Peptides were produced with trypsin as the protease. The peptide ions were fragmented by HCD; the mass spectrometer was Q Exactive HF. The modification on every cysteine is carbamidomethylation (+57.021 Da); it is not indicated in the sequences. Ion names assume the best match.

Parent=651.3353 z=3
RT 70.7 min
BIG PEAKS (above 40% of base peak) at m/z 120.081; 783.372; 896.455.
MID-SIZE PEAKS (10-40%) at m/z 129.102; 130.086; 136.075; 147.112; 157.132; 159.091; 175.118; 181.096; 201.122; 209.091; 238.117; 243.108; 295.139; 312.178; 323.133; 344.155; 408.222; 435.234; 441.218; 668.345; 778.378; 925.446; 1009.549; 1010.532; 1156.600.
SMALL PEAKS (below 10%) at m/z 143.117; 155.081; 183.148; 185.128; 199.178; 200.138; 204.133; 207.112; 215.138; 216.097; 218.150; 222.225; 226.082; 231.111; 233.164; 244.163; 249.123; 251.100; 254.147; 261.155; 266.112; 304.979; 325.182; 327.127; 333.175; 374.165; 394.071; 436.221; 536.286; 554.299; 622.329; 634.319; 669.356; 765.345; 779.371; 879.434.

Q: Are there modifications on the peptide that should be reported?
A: Negative.

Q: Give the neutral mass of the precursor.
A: M = (m/z − 1.00728) × 3 = 1950.984 Da.

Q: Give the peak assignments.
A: 175.118 y1 +R, 312.178 y2 +H, 441.218 y3 +E, 783.372 y6 +DNL, 896.455 y7 +L, 1009.549 y8 +L, 1156.600 y9 +F, 554.299 b6, 668.345 b7 +N, 879.434 y7-NH3, 634.319 y10-NH3 2+, 209.091 b2-NH3, 266.112 b3-NH3, 323.133 b4-NH3, 435.234 b5-H2O, 436.221 b5-NH3, 536.286 b6-H2O, 778.378 b8-H2O, 779.371 b8-NH3, 925.446 b9-H2O, 155.081 PG internal, 215.138 IT internal, 216.097 TN internal, 243.108 NQ internal, 344.155 TNQ internal, 120.081 Imm-F

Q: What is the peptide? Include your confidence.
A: QPGGITNQFLLDNLEHR
Certainty: 99%